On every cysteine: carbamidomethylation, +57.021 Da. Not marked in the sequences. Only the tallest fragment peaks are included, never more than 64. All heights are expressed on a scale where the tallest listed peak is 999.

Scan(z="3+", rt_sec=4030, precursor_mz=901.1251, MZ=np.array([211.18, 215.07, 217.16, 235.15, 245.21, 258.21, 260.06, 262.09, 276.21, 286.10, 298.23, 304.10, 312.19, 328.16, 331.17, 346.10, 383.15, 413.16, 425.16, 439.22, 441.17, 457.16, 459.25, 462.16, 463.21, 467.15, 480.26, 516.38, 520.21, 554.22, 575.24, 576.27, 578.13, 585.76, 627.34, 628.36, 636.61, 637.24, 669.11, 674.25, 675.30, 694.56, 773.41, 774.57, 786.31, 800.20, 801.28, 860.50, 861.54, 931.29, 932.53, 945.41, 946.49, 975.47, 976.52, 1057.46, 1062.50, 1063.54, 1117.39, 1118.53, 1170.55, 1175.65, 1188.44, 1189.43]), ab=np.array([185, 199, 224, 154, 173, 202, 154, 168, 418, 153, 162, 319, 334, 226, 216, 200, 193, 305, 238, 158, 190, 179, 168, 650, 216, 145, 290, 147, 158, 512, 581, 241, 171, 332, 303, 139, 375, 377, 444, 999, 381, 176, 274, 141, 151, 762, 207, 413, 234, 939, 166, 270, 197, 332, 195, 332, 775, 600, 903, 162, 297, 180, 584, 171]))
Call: FSSYPFTLGVASGDPLSDSVVLWTR
Probability: 99%
PTMs: none | Elemental formula: C125H185N29O38 | Calculated mass: 2700.3435 Da | Bonds covered: 12 of 24 | Organism: Bacillus subtilis | Neutral mass: 2700.353 Da
Fragment matches: 235.15 -> b2; 276.21 -> y2; 304.10 -> b3-18; 457.16 -> a4; 462.16 -> y3; 463.21 -> y3+i; 467.15 -> b4-18; 575.24 -> y4; 576.27 -> y4+i; 674.25 -> y5; 675.30 -> y5+i; 694.56 -> y12^2; 773.41 -> y6; 774.57 -> y6+i; 860.50 -> y7; 861.54 -> y7+i; 975.47 -> y8; 976.52 -> y8+i; 1062.50 -> y9; 1063.54 -> y9+i; 1170.55 -> b11; 1175.65 -> y10

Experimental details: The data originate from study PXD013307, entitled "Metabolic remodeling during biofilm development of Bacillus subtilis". Origin (species): Bacillus subtilis subsp. subtilis NCIB 3610 = ATCC 6051 = DSM 10. The sample: strain: NCIB 3610; material: pellicle biofilm cells; time: 32 h. Proteins were digested with trypsin. Which fragmentation method? HCD. Fragments were measured at unit resolution, so match them within 0.5 m/z.